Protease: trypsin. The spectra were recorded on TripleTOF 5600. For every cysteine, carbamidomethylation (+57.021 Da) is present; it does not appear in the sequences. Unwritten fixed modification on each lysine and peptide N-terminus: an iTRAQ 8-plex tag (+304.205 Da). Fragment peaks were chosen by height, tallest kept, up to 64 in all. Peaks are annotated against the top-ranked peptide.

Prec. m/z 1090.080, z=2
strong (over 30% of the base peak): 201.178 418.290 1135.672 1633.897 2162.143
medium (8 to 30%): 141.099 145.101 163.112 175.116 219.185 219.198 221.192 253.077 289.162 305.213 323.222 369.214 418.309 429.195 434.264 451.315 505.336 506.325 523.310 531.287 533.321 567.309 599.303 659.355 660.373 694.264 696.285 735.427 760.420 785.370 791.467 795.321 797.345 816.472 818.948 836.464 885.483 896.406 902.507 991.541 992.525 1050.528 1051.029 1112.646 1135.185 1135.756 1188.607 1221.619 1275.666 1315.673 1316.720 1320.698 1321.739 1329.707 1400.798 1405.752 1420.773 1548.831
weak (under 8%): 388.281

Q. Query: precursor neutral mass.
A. (m/z − 1.00728) × 2 = 2178.145 Da.

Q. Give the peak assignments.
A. 175.116: y1; 289.162: y2; 305.213: whole tag; 418.290: b1; 505.336: b2; 659.355: y6; 735.427: b4; 992.525: b6; 1221.619: b8; 1315.673: y12; 1320.698: b9; 1633.897: b12

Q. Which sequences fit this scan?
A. LSTEEQTQVVTLAGENR - confident